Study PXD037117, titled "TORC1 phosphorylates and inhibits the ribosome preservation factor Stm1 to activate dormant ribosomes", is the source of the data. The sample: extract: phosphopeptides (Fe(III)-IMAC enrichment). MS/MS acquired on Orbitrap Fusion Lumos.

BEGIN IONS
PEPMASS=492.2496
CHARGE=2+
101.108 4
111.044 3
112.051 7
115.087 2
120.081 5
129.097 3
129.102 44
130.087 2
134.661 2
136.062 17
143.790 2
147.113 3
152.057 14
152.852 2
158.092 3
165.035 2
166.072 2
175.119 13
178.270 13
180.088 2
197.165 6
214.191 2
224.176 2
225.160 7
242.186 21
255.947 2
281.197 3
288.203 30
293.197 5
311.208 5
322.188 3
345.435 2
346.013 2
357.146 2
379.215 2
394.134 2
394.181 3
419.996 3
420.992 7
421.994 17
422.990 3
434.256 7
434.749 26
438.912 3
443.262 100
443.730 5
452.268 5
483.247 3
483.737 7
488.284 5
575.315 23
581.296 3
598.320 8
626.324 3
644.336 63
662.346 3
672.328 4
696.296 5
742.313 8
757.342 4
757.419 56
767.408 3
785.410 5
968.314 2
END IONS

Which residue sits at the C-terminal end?
R = arginine.

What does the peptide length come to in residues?
Peptide length = 8 residues.

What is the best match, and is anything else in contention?
KLS(+79.97)SAELR
Confidence: 0.99
Next best: n/a

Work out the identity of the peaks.
- y1, 175.12
- y2, 288.20
- y4, 488.28
- y5, 575.32
- y6, 742.31
- b2, 242.19
- b6, 696.30
- y1-NH3, 158.09
- y6-H3PO4, 644.34
- y7-H3PO4, 757.42
- y7-H3PO4 2+, 379.22
- b2-H2O, 224.18
- b2-NH3, 225.16
- b3-H3PO4, 311.21
- b6-H3PO4, 598.32
- a1, 101.11
- a2, 214.19
- prec-H3PO4 2+, 443.26
- prec-H2O 2+, 483.25
- prec-NH3 2+, 483.74

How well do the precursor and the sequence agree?
Theoretical m/z = 492.2497, thus error = -0.2 ppm.

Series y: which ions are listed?
y1, y2, y4, y5 and y6.

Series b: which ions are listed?
b2 and b6.